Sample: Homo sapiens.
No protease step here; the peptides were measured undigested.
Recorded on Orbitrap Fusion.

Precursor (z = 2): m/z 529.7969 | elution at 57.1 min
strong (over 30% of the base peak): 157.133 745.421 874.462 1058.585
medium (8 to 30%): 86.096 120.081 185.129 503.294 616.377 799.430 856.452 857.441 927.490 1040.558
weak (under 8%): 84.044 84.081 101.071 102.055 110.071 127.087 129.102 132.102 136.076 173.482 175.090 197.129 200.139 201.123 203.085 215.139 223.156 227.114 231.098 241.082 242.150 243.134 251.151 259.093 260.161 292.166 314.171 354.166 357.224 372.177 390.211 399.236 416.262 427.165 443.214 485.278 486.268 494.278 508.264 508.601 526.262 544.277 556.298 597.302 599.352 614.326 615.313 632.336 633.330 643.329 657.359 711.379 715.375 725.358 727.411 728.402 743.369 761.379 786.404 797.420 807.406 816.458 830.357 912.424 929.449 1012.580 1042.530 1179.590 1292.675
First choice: ALEELSRQL
Confidence in the match: 99%
Alternative assignments: none in contention
Mods: none
Calculated mass: 1057.5768 Da
Share of listed intensity explained: 80%
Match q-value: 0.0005
What each peak is: 84.044 = immonium E-H2O; 86.096 = immonium L/I; 101.071 = immonium Q; 102.055 = immonium E; 132.102 = y1; 157.133 = a2; 185.129 = b2; 201.123 = internal-LS; 231.098 = internal-EE-CO; 241.082 = internal-EE-H2O; 242.150 = y2-H2O; 243.134 = y2-NH3; 259.093 = internal-EE; 260.161 = y2; 314.171 = b3; 354.166 = internal-LEE-H2O; 357.224 = internal-LSR; 372.177 = internal-LEE; 399.236 = y3-NH3; 416.262 = y3; 443.214 = b4; 485.278 = y4-H2O; 486.268 = y4-NH3; 494.278 = y8++; 503.294 = y4; 556.298 = b5; 599.352 = y5-NH3; 616.377 = y5; 643.329 = b6; 727.411 = y6-H2O; 745.421 = y6; 799.430 = b7; 856.452 = y7-H2O; 857.441 = y7-NH3; 874.462 = y7; 927.490 = b8; 1058.585 = precursor